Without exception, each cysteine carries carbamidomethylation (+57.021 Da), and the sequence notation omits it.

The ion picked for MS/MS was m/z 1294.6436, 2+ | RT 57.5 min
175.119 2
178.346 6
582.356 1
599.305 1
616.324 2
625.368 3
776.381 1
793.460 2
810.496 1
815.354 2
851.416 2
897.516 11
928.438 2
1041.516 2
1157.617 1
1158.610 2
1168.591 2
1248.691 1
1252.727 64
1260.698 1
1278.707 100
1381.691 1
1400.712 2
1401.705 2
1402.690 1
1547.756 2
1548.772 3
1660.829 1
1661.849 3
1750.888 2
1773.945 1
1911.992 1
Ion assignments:
  175.119 y(1)
  616.324 y(5)
  1157.617 y(10)
  1400.712 y(13)
  1547.756 y(14)
  1660.829 y(15)
  1773.945 y(16)
  815.354 b(7)
  928.438 b(8)
  1041.516 b(9)
  599.305 y(5)-NH3
  1158.610 y(10) iso1
  1401.705 y(13) iso1
  1548.772 y(14) iso1
Peptide candidates:
1) AQEMFAHLLFGADTNVVQPMNVR: probable, 90%
PTMs: none | Formula: C114H178N32O33S2 | Calculated mass: 2587.2675 Da | Precursor error: +2.0 ppm | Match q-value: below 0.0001 | Measured neutral mass: 2587.273 Da | Order taken from the database: A1-H7, G11-D13, T14-Q18, P19-V22

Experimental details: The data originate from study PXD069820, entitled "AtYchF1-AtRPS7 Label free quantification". In terms of species, the sample is from Arabidopsis thaliana. The peptides result from digestion with trypsin. Data were collected with HCD fragmentation on Orbitrap Fusion Lumos.